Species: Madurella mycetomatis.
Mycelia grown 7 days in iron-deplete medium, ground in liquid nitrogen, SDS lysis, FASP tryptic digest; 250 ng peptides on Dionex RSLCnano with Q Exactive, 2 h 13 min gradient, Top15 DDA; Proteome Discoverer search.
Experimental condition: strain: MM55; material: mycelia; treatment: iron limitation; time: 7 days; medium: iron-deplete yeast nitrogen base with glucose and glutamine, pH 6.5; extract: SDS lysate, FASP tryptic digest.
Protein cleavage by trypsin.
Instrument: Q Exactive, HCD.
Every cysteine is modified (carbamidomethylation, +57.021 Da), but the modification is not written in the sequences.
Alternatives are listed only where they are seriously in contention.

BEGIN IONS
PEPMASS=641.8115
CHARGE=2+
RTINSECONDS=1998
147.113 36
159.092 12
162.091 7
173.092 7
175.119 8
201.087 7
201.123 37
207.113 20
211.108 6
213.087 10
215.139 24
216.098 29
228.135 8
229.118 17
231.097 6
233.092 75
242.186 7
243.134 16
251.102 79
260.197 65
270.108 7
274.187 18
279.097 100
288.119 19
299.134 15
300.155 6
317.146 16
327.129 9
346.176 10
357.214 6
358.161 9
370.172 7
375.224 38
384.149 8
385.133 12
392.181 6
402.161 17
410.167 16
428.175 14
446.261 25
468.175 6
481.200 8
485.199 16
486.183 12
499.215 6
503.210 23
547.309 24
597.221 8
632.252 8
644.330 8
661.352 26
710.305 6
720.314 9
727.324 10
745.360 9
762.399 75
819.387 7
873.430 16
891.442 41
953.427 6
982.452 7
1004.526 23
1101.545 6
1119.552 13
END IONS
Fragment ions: y1 (147.113), y2 (260.197), y3 (375.224), y4 (446.261), y5 (547.309), y6 (661.352), y7 (762.399), y8 (891.442), y9 (1004.526), y10 (1119.552), b2 (279.097), b3 (392.181), y2-H2O (242.186), y3-H2O (357.214), y6-NH3 (644.330), y8-H2O (873.430), y10-H2O (1101.545), b4-H2O (503.210), a2 (251.102), int TA (173.092), int DL-CO (201.123), int ET-H2O (213.087), int LE-CO (215.139), int TN (216.098), int DL (229.118), int ET (231.097), int LE (243.134), int TAD-H2O (270.108), int TAD (288.119), int TNT-H2O (299.134), int ADL (300.155), int TNT (317.146), int DLE (358.161), int NTAD (402.161)
Putative IDs:
#1 YDLETNTADLK | 0.99
Error: -0.3 ppm | Cleavages seen: 10 of 10 | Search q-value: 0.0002 | Protein: 40S ribosomal protein S7 (MMYC01_201837, A0A175WDV5) | Protein positions: 31-41 | Species: Madurella mycetomatis | Specificity: one end was not made by the enzyme